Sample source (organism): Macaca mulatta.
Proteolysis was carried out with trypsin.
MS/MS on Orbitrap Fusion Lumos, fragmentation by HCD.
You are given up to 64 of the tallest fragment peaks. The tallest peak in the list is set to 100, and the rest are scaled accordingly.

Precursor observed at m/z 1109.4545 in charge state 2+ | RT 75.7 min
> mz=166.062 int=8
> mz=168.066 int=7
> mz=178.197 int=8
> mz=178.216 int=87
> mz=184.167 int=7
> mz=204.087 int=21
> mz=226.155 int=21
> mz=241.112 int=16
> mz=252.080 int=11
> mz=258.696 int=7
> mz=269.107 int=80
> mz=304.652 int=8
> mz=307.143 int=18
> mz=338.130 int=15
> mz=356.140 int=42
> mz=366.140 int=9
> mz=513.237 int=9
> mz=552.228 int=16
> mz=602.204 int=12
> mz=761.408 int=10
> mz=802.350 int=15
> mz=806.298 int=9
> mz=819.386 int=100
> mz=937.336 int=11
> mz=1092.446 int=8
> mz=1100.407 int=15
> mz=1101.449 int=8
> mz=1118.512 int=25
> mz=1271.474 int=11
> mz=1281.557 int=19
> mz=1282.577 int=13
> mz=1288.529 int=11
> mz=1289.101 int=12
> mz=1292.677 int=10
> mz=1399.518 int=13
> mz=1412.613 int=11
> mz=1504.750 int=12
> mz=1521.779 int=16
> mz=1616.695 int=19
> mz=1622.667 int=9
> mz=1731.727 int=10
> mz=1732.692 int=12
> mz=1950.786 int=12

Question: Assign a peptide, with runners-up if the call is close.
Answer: MHSMN(+0.98)GFMYGNQPGLNMC(+57.02)K
Certainty: 0.99

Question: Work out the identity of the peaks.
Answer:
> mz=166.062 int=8 [?]
> mz=168.066 int=7 [?]
> mz=178.197 int=8 [?]
> mz=178.216 int=87 [?]
> mz=184.167 int=7 [?]
> mz=204.087 int=21 [?]
> mz=226.155 int=21 [?]
> mz=241.112 int=16 [a2]
> mz=252.080 int=11 [?]
> mz=258.696 int=7 [?]
> mz=269.107 int=80 [b2]
> mz=304.652 int=8 [?]
> mz=307.143 int=18 [y2]
> mz=338.130 int=15 [b3-18]
> mz=356.140 int=42 [b3]
> mz=366.140 int=9 [?]
> mz=513.237 int=9 [?]
> mz=552.228 int=16 [y4]
> mz=602.204 int=12 [b5]
> mz=761.408 int=10 [?]
> mz=802.350 int=15 [y7-17]
> mz=806.298 int=9 [b7]
> mz=819.386 int=100 [y7]
> mz=937.336 int=11 [b8]
> mz=1092.446 int=8 [?]
> mz=1100.407 int=15 [b9]
> mz=1101.449 int=8 [?]
> mz=1118.512 int=25 [y10]
> mz=1271.474 int=11 [b11]
> mz=1281.557 int=19 [y11]
> mz=1282.577 int=13 [?]
> mz=1288.529 int=11 [?]
> mz=1289.101 int=12 [?]
> mz=1292.677 int=10 [?]
> mz=1399.518 int=13 [b12]
> mz=1412.613 int=11 [y12]
> mz=1504.750 int=12 [?]
> mz=1521.779 int=16 [?]
> mz=1616.695 int=19 [y14]
> mz=1622.667 int=9 [?]
> mz=1731.727 int=10 [y15]
> mz=1732.692 int=12 [?]
> mz=1950.786 int=12 [?]

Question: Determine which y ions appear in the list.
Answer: y2, y4, y7, y10, y11, y12, y14 and y15.